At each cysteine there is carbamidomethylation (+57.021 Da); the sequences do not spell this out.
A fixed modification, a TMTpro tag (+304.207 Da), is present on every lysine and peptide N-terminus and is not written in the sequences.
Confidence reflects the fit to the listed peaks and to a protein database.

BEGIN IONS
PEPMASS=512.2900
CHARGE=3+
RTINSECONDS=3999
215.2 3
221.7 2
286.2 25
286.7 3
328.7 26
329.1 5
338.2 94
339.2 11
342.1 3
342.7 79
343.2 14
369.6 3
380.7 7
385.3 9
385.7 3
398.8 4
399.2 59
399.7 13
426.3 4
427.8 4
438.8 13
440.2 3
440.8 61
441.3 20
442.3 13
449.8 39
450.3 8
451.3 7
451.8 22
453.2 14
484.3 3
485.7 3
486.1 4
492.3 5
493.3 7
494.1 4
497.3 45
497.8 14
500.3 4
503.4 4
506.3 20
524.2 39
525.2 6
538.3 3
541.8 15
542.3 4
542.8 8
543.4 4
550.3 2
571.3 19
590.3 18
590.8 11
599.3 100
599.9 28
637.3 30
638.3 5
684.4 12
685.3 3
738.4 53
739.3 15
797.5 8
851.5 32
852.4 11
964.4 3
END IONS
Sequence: HEILTLADYR
Confidence in the match: 0.99
Alternatives: none in contention
Formula: C63[13C]7H112N16[15N]2O20; Calculated mass: 1533.8476 Da; Cleavages seen: 8 of 9; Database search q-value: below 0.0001; From protein: Putative secreted alkaline phosphatase (KY5_2046, A0A291Q6J6); Protein's organism: Streptomyces formicae; Neutral mass: 1533.848 Da; Order not shown by the fragments: Y9-R10
Fragment assignments: 221.7 is b1++, 286.2 is b2++, 338.2 is y2, 342.7 is b3++, 369.6 is y6++, 399.2 is b4++, 426.3 is y7++, 440.8 is b5-H2O++, 449.8 is b5++, 453.2 is y3, 497.3 is b6-H2O++, 524.2 is y4, 525.2 is y4 isotope, 538.3 is y9-H2O++, 541.8 is b7++, 571.3 is b2, 590.3 is b8-H2O++, 599.3 is b8++, 637.3 is y5, 638.3 is y5 isotope, 684.4 is b3, 685.3 is b3 isotope, 738.4 is y6, 739.3 is y6 isotope, 797.5 is b4, 851.5 is y7, 852.4 is y7 isotope

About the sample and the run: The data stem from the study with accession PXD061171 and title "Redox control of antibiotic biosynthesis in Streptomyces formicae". Taxon: Streptomyces formicae. Digestion was done with trypsin. For these measurements the instrument was Orbitrap Eclipse and fragmentation was done by CID. The fragment scans are low resolution (about ±0.5 m/z).